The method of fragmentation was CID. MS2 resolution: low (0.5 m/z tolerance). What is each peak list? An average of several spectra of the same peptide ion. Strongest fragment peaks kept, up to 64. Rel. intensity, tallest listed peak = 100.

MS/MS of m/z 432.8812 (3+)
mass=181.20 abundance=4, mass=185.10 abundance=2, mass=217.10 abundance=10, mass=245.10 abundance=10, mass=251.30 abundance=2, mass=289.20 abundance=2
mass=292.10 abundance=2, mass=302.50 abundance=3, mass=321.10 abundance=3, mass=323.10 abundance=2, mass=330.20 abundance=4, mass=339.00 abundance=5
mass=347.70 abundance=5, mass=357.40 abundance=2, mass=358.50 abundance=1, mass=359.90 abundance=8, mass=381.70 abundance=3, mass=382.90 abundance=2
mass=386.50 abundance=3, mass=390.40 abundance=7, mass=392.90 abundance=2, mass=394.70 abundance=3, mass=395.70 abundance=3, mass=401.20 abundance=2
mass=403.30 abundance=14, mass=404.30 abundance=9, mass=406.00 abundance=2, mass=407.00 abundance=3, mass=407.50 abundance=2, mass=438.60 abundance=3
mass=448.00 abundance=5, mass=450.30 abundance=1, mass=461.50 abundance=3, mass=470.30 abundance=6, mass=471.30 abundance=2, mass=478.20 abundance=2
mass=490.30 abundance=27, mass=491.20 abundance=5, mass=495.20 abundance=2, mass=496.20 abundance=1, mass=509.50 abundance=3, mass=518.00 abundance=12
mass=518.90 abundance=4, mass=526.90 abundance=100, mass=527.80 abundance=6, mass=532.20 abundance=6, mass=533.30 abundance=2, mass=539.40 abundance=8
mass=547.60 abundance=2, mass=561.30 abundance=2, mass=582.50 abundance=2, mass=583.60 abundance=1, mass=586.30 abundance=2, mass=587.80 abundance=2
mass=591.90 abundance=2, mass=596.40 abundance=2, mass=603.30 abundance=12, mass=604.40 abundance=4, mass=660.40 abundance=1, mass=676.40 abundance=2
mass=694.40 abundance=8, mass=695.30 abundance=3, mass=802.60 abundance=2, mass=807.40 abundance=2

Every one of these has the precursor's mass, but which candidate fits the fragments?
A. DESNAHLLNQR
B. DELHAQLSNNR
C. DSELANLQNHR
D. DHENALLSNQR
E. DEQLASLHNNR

Answer: B

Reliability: confident
Fragment matches:
526.90 → y9++
490.30 → y4
403.30 → y3
603.30 → y5
518.00 → y9-H2O++
245.10 → b2
217.10 → a2
694.40 → b6
470.30 → y8++
491.20 → y4 M+1
347.70 → b6++
330.20 → a3
604.40 → y5 M+1
695.30 → b6 M+1
495.20 → b4